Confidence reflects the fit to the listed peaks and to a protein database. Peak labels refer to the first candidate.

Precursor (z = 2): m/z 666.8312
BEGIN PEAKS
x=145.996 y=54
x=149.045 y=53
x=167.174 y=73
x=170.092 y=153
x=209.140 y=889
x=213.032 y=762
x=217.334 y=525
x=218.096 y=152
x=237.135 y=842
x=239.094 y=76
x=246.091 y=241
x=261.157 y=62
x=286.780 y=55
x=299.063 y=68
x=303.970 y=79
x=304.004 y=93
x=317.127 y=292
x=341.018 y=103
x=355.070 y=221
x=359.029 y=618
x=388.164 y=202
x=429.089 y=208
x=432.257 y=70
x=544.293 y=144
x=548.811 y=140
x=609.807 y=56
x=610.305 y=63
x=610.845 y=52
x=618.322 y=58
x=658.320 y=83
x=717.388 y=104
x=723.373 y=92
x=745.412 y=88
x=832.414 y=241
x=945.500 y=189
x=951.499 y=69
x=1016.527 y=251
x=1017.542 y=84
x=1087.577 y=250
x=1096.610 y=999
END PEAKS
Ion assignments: 317.127 is b3, 1016.527 is y9, 1087.577 is y10, 832.414 is y7, 246.091 is b2, 388.164 is b4, 945.500 is y8, 218.096 is a2, 544.293 is y10++, 717.388 is y6, 658.320 is p-NH3++, 432.257 is y3, 610.305 is y11++ 13C, 618.322 is y5, 609.807 is y11++
Proposed sequence: NMAAIDVADREK
Match confidence: confident, 99%
Competing matches: nothing close
Modifications: none
Theoretical neutral mass: 1331.6503 Da
Mass error: -1.9 ppm
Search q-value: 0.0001
Source protein: CDP-diacylglycerol--inositol 3-phosphatidyltransferase (cdipt, Q6NYP5)
Organism: Danio rerio

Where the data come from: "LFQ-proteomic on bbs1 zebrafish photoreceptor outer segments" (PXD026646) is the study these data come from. The origin of the sample is Danio rerio. Experimental condition: material: photoreceptor outer segments (retina); genotype: bbs1 knockout; time: adult, 5 months; extract: sucrose gradient enriched outer segments. Proteolysis: trypsin. These are HCD spectra acquired on Q Exactive HF.